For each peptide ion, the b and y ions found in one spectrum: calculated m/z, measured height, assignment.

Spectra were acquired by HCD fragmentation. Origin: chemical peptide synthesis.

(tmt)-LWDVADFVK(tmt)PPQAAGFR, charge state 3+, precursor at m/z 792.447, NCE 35
175.119,13% "y1"
322.187,1% "y2"
343.254,29% "b1"
373.701,2% "y7²⁺"
379.209,3% "y3"
422.227,11% "y8²⁺"
450.246,3% "y4"
521.283,5% "y5"
529.334,9% "b2"
600.856,17% "y9²⁺"
644.361,44% "b3"
649.342,2% "y6"
650.390,7% "y10²⁺"
723.925,70% "y11²⁺"
743.429,14% "b4"
746.394,13% "y7"
766.948,66% "b9²⁺"
781.438,6% "y12²⁺"
814.466,8% "b5"
815.474,5% "b10²⁺"
816.957,5% "y13²⁺"
843.447,100% "y8"
866.491,23% "y14²⁺"
924.004,8% "y15²⁺"
928.030,4% "b12²⁺"
929.493,51% "b6"
963.548,3% "b13²⁺"
999.067,3% "b14²⁺"
1017.044,19% "y16²⁺"
1027.577,5% "b15²⁺"
1076.561,13% "b7"
1101.112,7% "b16²⁺"
1175.630,12% "b8"
1200.705,13% "y9"
1299.773,4% "y10"
1446.842,3% "y11"
1532.888,3% "b9"
1561.869,2% "y12"
1632.906,3% "y13"

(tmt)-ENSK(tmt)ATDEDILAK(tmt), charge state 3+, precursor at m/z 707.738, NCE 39
359.213,10% "b1"
376.276,31% "y1"
447.313,35% "y2"
459.276,9% "b4²⁺"
473.256,6% "b2"
494.795,8% "b5²⁺"
545.319,6% "b6²⁺"
560.288,4% "b3"
560.397,26% "y3"
602.832,51% "b7²⁺"
667.354,8% "b8²⁺"
673.481,23% "y4"
724.867,100% "b9²⁺"
781.409,17% "b10²⁺"
788.508,7% "y5"
824.980,3% "y11²⁺"
837.951,10% "b11²⁺"
873.470,3% "b12²⁺"
882.001,6% "y12²⁺"
917.546,13% "b4"
1032.578,3% "y7"
1133.625,3% "y8"
1204.657,4% "b7"
1448.727,3% "b9"

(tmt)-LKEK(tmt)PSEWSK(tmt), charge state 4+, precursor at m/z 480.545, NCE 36
232.158,3% "y2²⁺"
236.178,2% "b2²⁺"
300.700,1% "b3²⁺"
319.888,1% "b4³⁺"
325.197,1% "y3²⁺"
343.254,1% "b1"
352.239,1% "b5³⁺"
376.276,46% "y1"
424.264,2% "b7³⁺"
463.308,100% "y2"
471.349,19% "b2"
479.328,75% "b4²⁺"
481.761,4% "y6²⁺"
515.301,6% "b9³⁺"
527.855,1% "b5²⁺"
571.371,11% "b6²⁺"
600.392,10% "b3"
635.892,35% "b7²⁺"
649.387,40% "y3"
660.390,3% "y7²⁺"
724.911,3% "y8²⁺"
728.932,1% "b8²⁺"
778.430,10% "y4"
865.462,12% "y5"
962.514,14% "y6"

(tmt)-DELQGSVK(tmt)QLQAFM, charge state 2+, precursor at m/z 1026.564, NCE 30
150.058,1% "y1"
297.127,4% "y2"
345.197,21% "b1"
474.240,22% "b2"
496.222,3% "y4"
587.324,17% "b3"
609.307,1% "y5"
658.385,16% "b8²⁺"
715.382,18% "b4"
722.414,35% "b9²⁺"
737.365,1% "y6"
772.404,6% "b5"
778.956,45% "b10²⁺"
842.985,100% "b11²⁺"
859.436,6% "b6"
878.504,98% "b12²⁺"
952.038,68% "b13²⁺"
958.504,7% "b7"
1094.623,7% "y7"
1193.691,3% "y8"
1280.723,2% "y9"
1315.762,3% "b8"
1337.745,7% "y10"
1443.821,2% "b9"
1465.803,3% "y11"
1556.905,2% "b10"
1578.888,2% "y12"
1707.930,2% "y13"

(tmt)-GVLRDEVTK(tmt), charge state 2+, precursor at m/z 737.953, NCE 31
287.192,7% "b1"
376.276,53% "y1"
386.260,15% "b2"
450.261,4% "b6²⁺"
477.323,31% "y2"
488.785,5% "y6²⁺"
499.344,11% "b3"
545.327,8% "y7²⁺"
550.319,8% "b8²⁺"
576.392,53% "y3"
655.445,45% "b4"
705.434,100% "y4"
770.472,97% "b5"
820.461,52% "y5"
899.515,45% "b6"
976.562,6% "y6"
998.583,17% "b7"
1089.646,10% "y7"
1099.631,23% "b8"